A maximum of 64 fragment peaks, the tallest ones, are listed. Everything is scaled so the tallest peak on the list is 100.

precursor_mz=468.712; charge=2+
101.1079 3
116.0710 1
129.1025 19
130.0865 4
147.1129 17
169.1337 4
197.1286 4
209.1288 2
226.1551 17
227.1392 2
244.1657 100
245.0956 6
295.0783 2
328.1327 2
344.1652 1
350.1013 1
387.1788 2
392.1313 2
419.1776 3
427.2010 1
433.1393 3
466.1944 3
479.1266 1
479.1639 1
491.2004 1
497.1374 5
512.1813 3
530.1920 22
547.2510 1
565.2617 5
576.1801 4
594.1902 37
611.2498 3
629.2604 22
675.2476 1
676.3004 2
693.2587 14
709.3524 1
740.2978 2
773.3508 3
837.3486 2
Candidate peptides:
* VPM[+15.9949]M[+15.9949]SDPK (prob. 0.99)
PTMs: oxidation on M3 and oxidation on M4 | Monoisotopic mass: 935.4092 Da | Share of listed intensity explained: 84% | Protein: Pigment epithelium-derived factor (SERPINF1, P36955) | Protein positions: 241-248 | Taxon: Homo sapiens | Precursor neutral mass: 935.409 Da
Ions assigned: 101.1079 (imm(K)) | 129.1025 (y1-H2O) | 130.0865 (y1-NH3) | 147.1129 (y1) | 169.1337 (a2) | 197.1286 (b2) | 226.1551 (y2-H2O) | 227.1392 (y2-NH3) | 244.1657 (y2) | 245.0956 (internal PM[+15.9949]) | 295.0783 (internal M[+15.9949]M[+15.9949]) | 344.1652 (b3) | 350.1013 (internal M[+15.9949]SD) | 387.1788 (y7-CH4SO++) | 392.1313 (internal PM[+15.9949]M[+15.9949]) | 419.1776 (y7++) | 427.2010 (b4-CH4SO) | 479.1639 (internal PM[+15.9949]M[+15.9949]S) | 491.2004 (b4) | 497.1374 (internal M[+15.9949]M[+15.9949]SD) | 594.1902 (internal PM[+15.9949]M[+15.9949]SD) | 629.2604 (b6-CH4SO) | 675.2476 (b6-H2O) | 676.3004 (y6-CH4SO) | 693.2587 (b6) | 740.2978 (y6) | 773.3508 (y7-CH4SO) | 837.3486 (y7)

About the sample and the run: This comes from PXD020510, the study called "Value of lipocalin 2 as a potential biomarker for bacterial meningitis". Sample origin: Homo sapiens. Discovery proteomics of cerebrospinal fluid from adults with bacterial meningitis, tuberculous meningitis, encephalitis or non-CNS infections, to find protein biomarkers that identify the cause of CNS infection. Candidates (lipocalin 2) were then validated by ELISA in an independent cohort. Sample details: material: cerebrospinal fluid. The proteins had been digested by trypsin. Instrument for these spectra: Q Exactive HF.